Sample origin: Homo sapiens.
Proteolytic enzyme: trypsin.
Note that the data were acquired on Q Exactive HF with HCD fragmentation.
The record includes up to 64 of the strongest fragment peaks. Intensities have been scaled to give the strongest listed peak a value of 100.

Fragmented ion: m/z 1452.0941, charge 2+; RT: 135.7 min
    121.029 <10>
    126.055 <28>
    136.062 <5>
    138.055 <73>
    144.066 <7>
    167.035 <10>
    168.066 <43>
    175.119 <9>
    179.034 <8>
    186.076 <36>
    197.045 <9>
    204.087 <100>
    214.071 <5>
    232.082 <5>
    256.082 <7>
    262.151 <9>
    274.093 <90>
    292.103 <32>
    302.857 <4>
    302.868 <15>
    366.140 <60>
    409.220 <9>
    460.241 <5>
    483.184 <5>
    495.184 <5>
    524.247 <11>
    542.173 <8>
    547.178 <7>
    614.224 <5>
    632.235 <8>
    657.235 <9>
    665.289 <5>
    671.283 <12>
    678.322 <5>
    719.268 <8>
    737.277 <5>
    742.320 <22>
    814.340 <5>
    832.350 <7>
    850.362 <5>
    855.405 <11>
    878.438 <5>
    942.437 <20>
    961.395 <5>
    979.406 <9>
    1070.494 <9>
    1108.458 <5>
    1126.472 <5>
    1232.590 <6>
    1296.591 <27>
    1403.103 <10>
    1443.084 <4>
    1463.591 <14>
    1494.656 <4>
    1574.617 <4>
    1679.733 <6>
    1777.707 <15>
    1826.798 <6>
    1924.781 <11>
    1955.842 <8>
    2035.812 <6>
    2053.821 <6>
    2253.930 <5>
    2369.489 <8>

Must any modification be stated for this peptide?
Yes - phosphorylation on S14 and oxidation on M21.

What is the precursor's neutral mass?
From (m/z − 1.00728) × 2 we get 2902.174 Da.

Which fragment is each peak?
175.119 y1; 262.151 y2; 409.220 y3; 524.247 y4; 671.283 y5; 742.320 y6; 855.405 y7; 942.437 y8; 1070.494 y9; 1296.591 y11; 1463.591 y12; 1777.707 y15; 1924.781 y16; 2053.821 y17; 2253.930 y19; 737.277 b7; 850.362 b8; 979.406 b9; 1126.472 b10; 678.322 y6-CH4SO; 878.438 y8-CH4SO; 1232.590 y11-CH4SO; 1494.656 y13-H3PO4; 1574.617 y13-H2O; 1679.733 y15-H3PO4; 1826.798 y16-H3PO4; 1955.842 y17-H3PO4; 2035.812 y17-H2O; 632.235 b6-H2O; 719.268 b7-H2O; 832.350 b8-H2O; 961.395 b9-H2O; 1108.458 b10-H2O; 1403.103 p-H3PO4^2; 1443.084 p-H2O^2

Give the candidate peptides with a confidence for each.
SEQSSMSIEFGQES(+79.97)PEQSLAM(+15.99)DFSR - 99%

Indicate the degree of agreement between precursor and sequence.
The calculated m/z is 1452.0910, so the error is +2.1 ppm.

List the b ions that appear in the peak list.
b7, b8, b9 and b10.

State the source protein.
Microtubule-associated protein 1B (MAP1B, P46821), residues 1640 to 1664.

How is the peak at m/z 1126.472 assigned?
The peak at m/z 1126.472 is b10: the first 10 residues (SEQSSMSIEF), charge 1+.